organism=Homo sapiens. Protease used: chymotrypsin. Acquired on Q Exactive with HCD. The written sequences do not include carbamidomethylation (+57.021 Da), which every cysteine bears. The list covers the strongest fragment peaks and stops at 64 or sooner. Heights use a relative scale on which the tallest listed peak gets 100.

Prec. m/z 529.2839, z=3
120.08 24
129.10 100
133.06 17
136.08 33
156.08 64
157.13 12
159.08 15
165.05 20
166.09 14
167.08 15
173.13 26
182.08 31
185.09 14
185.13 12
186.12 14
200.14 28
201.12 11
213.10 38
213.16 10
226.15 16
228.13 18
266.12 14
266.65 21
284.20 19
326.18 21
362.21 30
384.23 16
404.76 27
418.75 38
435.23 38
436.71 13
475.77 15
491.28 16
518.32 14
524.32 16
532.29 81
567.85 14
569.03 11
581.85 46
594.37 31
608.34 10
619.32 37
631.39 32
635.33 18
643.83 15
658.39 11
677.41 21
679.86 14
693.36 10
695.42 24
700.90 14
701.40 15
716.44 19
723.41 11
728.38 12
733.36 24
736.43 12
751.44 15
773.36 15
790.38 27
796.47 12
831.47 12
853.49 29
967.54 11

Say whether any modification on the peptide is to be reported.
No, none to report.

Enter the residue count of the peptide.
Length: 14 residues.

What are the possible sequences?
  NIRPITTGNSPPRY	99%

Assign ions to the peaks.
| m/z | ion |
|---|---|
| 532.29 | y4 |
| 435.23 | y3 |
| 619.32 | y5 |
| 136.08 | Imm-Y |
| 594.37 | b5 |
| 182.08 | y1 |
| 853.49 | b8 |
| 200.14 | a2 |
| 790.38 | y7 |
| 695.42 | b6 |
| 733.36 | y6 |
| 677.41 | b6-H2O |
| 266.65 | y4++ |
| 228.13 | b2 |
| 384.23 | b3 |
| 773.36 | y7-NH3 |
| 679.86 | y12++ |
| 796.47 | b7 |
| 967.54 | b9 |

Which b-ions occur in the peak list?
b2, b3, b5, b6, b7, b8 and b9.

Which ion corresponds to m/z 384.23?
m/z: 384.23 | Ion: b3 | Description: the first 3 residues (NIR), charge 1+